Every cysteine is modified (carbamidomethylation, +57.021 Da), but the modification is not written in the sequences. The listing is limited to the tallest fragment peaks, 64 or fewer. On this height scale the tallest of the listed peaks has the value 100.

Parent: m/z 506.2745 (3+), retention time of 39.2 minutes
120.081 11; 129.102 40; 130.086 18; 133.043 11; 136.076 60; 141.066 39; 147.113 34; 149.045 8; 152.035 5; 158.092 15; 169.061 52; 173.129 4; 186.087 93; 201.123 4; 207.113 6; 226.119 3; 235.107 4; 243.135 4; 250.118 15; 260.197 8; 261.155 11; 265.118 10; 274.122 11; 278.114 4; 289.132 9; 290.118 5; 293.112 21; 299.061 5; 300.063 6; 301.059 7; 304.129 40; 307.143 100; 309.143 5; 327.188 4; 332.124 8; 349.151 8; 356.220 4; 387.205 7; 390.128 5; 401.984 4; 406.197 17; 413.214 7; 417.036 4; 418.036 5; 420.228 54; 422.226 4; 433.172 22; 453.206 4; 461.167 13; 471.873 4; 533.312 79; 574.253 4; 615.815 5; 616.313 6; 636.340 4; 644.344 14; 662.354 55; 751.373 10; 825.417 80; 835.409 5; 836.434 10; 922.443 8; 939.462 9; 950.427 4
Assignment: GKGTHSISLDFINK 60%; else other 40%
Precursor neutral mass: 1515.802 Da
Peak assignments: y1-H2O+ (129.102); y1+ (147.113); y1-NH3+ (130.086); y2+ (261.155); immonium F (120.081); b8-NH3+ (751.373); y5+ (636.340); b3-NH3+ (226.119)
Probable second peptide in the scan: ANYELLCK, charge 2, m/z 505.75; its peaks: b2+ (186.087); y2+ (307.143); b3+ (349.151); y3+ (420.228); y4+ (533.312); y5+ (662.354); y6+ (825.417); y7+ (939.462)

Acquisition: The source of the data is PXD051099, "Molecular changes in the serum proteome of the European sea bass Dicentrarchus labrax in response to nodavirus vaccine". The analysed material came from Dicentrarchus labrax. The study characterises the serum proteome of European sea bass by shotgun proteomics and compares serum from fish vaccinated against red-spotted grouper nervous necrosis nodavirus (RGNNV) with serum from unvaccinated fish. Proteins were proteolysed with trypsin. Tandem mass spectra were obtained on Orbitrap Exploris 480.